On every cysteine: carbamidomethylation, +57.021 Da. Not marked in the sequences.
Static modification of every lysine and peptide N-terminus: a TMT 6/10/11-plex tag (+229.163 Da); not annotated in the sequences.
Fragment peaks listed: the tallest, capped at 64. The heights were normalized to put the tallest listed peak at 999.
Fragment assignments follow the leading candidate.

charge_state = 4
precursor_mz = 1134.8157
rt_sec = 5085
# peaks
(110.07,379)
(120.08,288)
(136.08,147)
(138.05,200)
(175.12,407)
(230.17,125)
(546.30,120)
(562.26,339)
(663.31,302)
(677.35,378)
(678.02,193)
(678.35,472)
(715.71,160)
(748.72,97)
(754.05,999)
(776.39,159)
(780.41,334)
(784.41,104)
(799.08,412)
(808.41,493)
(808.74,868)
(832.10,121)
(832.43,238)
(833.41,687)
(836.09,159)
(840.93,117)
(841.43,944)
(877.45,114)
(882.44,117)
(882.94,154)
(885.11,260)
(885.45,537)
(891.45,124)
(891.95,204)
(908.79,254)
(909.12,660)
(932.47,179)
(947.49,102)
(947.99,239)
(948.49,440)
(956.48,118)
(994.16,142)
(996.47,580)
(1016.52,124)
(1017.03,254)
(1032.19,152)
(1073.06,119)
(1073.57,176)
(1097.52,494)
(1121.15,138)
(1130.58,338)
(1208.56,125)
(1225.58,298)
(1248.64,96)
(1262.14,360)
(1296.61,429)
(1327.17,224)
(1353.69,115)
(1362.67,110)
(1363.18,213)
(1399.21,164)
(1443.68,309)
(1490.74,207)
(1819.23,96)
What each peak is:
ion	m/z
y1	175.12
y5	562.26
y6	663.31
y7	776.39
y8	833.41
y9	996.47
y10	1097.52
y11	1225.58
y12	1296.61
y13	1443.68
b2	546.30
b4	780.41
b9	1353.69
b9++	677.35
b12++	840.93
b13++	891.45
b14++	947.99
b15++	1016.52
b15+++	678.02
b16++	1073.06
b16+++	715.71
b17++	1130.58
b17+++	754.05
b18+++	808.41
b19+++	841.43
b20++	1327.17
b20+++	885.11
b21++	1362.67
b21+++	908.79
b22+++	932.47
b24++	1490.74
b24+++	994.16
y11-NH3	1208.56
b13-H2O++	882.44
b13-NH3++	882.94
Imm-H	110.07
Imm-F	120.08
Imm-Y	136.08
intact tag	230.17
b18+++ isotope	808.74
b20+++ isotope	885.45
b13++ isotope	891.95
b21+++ isotope	909.12
b14++ isotope	948.49
b15++ isotope	1017.03
b16++ isotope	1073.57
b21++ isotope	1363.18
First choice: RCPHPLTFDVNNTLHLDYVMAAANLFAQTYGLTGSQDR
Confidence: 0.99
Next best: none
Molecular formula: C197[13C]4H308N55[15N]O60S2
Mass error: +0.4 ppm
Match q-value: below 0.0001
Protein: Ubiquitin-like modifier-activating enzyme 1 (Uba1, Q02053)
Position in protein: 747-784
Species: Mus musculus
Order taken from the database: R1-C2, P3-H4, P5-D9, V10-N12, A23-N24, G34-D37

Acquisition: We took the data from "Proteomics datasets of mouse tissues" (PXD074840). Sampled organism(s): Mus musculus. Experimental condition: strain: C57BL/6N; sex: male and female mixed in TMT set. Protease: trypsin. The peptide ions were fragmented by HCD; the mass spectrometer was Orbitrap Exploris 240.